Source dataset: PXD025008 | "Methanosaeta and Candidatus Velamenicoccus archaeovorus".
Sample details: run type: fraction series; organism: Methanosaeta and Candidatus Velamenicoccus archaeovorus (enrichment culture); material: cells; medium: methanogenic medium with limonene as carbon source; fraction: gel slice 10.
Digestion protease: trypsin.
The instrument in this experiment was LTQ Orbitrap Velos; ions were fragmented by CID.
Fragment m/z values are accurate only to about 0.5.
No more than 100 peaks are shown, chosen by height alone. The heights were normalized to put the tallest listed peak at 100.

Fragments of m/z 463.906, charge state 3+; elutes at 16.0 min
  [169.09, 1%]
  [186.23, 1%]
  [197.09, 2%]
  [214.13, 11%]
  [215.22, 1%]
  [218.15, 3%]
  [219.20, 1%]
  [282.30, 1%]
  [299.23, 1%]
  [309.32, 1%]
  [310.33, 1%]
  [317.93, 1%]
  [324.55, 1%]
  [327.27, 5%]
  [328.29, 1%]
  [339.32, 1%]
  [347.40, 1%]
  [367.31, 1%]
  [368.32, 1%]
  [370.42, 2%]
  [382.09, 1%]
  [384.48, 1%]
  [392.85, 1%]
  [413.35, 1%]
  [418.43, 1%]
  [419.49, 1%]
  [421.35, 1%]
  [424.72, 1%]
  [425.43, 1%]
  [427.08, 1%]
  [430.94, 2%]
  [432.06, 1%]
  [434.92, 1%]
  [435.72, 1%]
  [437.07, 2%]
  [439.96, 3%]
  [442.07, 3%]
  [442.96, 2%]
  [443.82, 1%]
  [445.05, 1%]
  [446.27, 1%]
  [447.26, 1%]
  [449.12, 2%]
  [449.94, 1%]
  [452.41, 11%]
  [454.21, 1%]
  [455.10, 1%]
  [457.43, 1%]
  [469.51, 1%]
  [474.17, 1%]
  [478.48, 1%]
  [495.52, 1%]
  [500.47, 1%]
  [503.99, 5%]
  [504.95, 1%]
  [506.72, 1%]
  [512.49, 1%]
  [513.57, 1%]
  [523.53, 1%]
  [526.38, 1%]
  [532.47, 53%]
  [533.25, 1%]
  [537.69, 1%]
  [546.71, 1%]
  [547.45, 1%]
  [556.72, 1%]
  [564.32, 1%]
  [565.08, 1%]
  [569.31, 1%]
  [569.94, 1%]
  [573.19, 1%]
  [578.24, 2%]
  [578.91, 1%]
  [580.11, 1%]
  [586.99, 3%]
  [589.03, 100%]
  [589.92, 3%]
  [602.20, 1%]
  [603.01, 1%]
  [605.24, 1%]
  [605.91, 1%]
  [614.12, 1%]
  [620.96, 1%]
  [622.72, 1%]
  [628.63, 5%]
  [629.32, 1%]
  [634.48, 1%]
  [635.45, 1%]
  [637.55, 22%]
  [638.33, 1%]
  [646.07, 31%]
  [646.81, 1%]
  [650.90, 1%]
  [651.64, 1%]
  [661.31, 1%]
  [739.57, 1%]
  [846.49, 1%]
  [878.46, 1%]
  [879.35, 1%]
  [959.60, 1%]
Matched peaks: 218.15 is y2, 439.96 is y8++, 503.99 is y9++, 532.47 is y10++, 589.03 is y11++, 646.07 is y12++, 214.13 is b2, 327.27 is b3, 586.99 is b11++, 197.09 is b2-NH3
Best match: VNLGKPM[+15.9949]SEAEAK
Conf.: 0.99
Molecular formula: C58H100N16O21S
Calculated monoisotopic mass: 1388.6970 Da
Share of listed intensity explained: 68%
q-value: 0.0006